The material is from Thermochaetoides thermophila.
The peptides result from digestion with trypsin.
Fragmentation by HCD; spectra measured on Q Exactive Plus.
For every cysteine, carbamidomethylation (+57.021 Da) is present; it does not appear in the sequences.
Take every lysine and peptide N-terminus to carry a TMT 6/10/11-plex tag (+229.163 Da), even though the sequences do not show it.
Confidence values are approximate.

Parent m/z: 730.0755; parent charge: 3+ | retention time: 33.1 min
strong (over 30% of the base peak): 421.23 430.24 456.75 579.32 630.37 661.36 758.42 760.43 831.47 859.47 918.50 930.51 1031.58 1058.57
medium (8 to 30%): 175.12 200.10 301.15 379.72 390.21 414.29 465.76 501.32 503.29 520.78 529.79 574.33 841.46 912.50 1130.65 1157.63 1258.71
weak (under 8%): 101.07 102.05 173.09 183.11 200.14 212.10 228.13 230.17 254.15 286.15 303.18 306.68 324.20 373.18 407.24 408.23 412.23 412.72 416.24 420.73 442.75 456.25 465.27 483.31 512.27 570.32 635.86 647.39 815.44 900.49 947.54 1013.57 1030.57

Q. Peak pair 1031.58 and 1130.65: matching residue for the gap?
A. Between the peaks lies a gap of 99.07, matching valine (V), for which the residue mass is 99.07.

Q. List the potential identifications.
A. AISEQTAQVLSAVSAISQR 99%

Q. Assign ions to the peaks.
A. {"101.07": "immonium Q", "102.05": "immonium E", "173.09": "TA internal", "175.12": "y_1", "200.10": "AQ internal", "200.14": "QV-CO internal", "228.13": "QV internal", "230.17": "whole tag", "286.15": "y_2-NH3", "301.15": "QTA internal", "303.18": "y_2", "373.18": "y_3-NH3", "390.21": "y_3", "407.24": "y_8-H2O²⁺", "414.29": "b_2", "483.31": "b_3-H2O", "501.32": "b_3", "503.29": "y_4", "574.33": "y_5", "630.37": "b_4", "661.36": "y_6", "758.42": "b_5", "760.43": "y_7", "831.47": "y_8", "841.46": "b_6-H2O", "859.47": "b_6", "900.49": "y_9-H2O", "912.50": "b_7-H2O", "918.50": "y_9", "930.51": "b_7", "1013.57": "y_10-H2O", "1030.57": "a_8", "1031.58": "y_10", "1058.57": "b_8", "1130.65": "y_11", "1157.63": "b_9", "1258.71": "y_12"}